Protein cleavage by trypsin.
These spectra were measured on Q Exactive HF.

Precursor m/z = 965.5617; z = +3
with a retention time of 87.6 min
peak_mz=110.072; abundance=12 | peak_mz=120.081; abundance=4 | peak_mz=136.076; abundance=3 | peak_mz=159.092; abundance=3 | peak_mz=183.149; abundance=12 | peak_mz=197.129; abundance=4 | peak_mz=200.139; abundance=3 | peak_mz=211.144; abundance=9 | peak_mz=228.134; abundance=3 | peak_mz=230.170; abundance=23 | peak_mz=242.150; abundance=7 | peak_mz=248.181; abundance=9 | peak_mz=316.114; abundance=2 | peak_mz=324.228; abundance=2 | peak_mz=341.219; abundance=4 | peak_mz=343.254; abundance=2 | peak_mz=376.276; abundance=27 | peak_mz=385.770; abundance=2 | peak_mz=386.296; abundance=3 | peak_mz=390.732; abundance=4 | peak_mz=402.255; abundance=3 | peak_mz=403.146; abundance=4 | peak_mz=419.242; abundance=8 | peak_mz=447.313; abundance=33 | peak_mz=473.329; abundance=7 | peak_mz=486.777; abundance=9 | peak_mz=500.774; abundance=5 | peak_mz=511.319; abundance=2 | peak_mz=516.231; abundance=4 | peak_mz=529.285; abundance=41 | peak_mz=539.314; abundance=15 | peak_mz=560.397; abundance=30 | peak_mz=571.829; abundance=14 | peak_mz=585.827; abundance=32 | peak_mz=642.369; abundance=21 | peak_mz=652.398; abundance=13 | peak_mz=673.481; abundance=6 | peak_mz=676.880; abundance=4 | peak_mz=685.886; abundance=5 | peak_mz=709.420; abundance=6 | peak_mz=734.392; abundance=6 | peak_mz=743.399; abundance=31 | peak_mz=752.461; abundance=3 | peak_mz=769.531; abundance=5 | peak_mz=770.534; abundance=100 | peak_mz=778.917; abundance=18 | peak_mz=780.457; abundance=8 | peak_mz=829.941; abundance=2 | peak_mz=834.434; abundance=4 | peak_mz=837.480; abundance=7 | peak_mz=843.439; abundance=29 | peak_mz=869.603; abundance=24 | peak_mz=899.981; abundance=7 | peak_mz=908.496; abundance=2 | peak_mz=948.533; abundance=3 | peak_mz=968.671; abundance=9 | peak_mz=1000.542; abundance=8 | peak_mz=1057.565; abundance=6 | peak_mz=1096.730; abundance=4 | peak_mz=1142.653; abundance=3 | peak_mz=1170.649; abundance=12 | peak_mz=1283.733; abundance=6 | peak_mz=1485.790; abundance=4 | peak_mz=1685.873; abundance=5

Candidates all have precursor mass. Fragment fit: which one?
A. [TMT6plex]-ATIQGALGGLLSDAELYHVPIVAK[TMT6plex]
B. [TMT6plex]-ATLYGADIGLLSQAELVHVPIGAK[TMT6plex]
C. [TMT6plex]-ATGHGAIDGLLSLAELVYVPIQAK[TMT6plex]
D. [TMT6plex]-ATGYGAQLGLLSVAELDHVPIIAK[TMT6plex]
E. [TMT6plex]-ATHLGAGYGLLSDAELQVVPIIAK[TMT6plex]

E fits best. For the b and y ions, the match counts are 3 for A, 3 for B, 5 for C, 8 for D and 32 for E.

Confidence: 99%
Identified fragments:
mz,ion
770.53,y5
529.29,b9²⁺
447.31,y2
585.83,b10²⁺
743.40,b13²⁺
560.40,y3
843.44,b15²⁺
376.28,y1
869.60,y6
230.17,intact tag
642.37,b11²⁺
778.92,b14²⁺
539.31,b3
652.40,b4
1170.65,b10
110.07,imm. H
183.15,internal-PI-CO
211.14,internal-PI
968.67,y7
419.24,b7²⁺
1000.54,b8
780.46,b6
899.98,b16²⁺
242.15,internal-LQ
837.48,b7
1283.73,b11
734.39,b13-H2O²⁺
1057.57,b9
709.42,b5
673.48,y4
1685.87,b15
500.77,b8²⁺
685.89,b12²⁺
1096.73,y8
390.73,b6²⁺
341.22,internal-LQV
403.15,internal-SDAE
197.13,internal-VP
1485.79,b13
834.43,b15-H2O²⁺
676.88,b12-H2O²⁺
200.14,internal-QV-CO
402.26,b2
228.13,internal-QV
1142.65,a10
752.46,a6
136.08,imm. Y
316.11,internal-DAE
324.23,internal-PII
511.32,a3
385.77,y5²⁺